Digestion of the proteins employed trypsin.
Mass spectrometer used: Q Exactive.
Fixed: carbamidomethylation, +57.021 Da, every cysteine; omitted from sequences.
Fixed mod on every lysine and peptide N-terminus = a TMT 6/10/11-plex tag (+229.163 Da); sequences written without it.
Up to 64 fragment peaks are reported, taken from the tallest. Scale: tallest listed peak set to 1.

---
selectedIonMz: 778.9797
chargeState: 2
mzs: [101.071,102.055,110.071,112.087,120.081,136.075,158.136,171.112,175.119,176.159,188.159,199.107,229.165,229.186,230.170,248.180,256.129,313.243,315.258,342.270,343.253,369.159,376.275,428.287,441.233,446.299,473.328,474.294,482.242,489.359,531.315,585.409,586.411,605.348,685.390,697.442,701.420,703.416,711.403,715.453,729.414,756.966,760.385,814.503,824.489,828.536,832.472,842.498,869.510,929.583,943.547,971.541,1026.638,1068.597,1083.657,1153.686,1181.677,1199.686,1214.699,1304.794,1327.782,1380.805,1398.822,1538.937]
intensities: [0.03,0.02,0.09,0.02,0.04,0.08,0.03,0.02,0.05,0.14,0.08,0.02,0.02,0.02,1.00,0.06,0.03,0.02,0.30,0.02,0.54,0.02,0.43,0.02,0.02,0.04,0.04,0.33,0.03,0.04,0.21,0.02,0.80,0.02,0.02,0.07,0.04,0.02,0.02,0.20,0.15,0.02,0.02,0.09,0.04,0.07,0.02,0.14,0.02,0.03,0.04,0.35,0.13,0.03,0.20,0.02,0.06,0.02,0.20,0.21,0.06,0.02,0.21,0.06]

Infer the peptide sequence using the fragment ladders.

The precursor has m/z 778.9797 and charge 2+, which gives a neutral mass of 1555.945 Da.

y ladder, starting at 19.018 for water plus a proton, read from the C-terminus:
y1 376.275: +357.257 = K(+229.16)
y2 489.359: +113.084 = L/I
y3 586.411: +97.052 = P
y4 715.453: +129.042 = E
y5 828.536: +113.083 = L/I
y6 929.583: +101.047 = T
y7 1026.638: +97.055 = P
y8 1083.657: +57.019 = G
y9 1214.699: +131.042 = M
MH+ - last y ion: 342.25 = L/I with the terminal +229.16

b series read N-terminus first; origin at a proton (1.007):
b1 343.253: +342.246 = L/I with the terminal +229.16
b2 474.294: +131.041 = M
b3 531.315: +57.021 = G
b5 729.414: +198.099 = a mass that would fit P + T
b6 842.498: +113.084 = L/I
b7 971.541: +129.043 = E
b8 1068.597: +97.056 = P
b9 1181.677: +113.080 = L/I
Beyond the last b ion, up to the whole peptide (MH+, less water): 357.26 = K(+229.16)

The spectrum matches IMGPTIEPIK, whose calculated mass is 1555.941 Da. Telling L from I takes more than these masses.

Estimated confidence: 0.99
Peak annotations:
m/z 376.28: y1
m/z 489.36: y2
m/z 586.41: y3
m/z 715.45: y4
m/z 828.54: y5
m/z 929.58: y6
m/z 1026.64: y7
m/z 1083.66: y8
m/z 1214.70: y9
m/z 343.25: b1
m/z 474.29: b2
m/z 531.32: b3
m/z 729.41: b5
m/z 842.50: b6
m/z 971.54: b7
m/z 1068.60: b8
m/z 1181.68: b9
m/z 697.44: y4-H2O
m/z 711.40: b5-H2O
m/z 824.49: b6-H2O
m/z 315.26: a1
m/z 446.30: a2
m/z 701.42: a5
m/z 814.50: a6
m/z 943.55: a7
m/z 1153.69: a9
m/z 171.11: internal-PT-CO
m/z 199.11: internal-PT
m/z 256.13: internal-GPT
m/z 441.23: internal-PTIE
m/z 102.06: E immonium
m/z 230.17: intact tag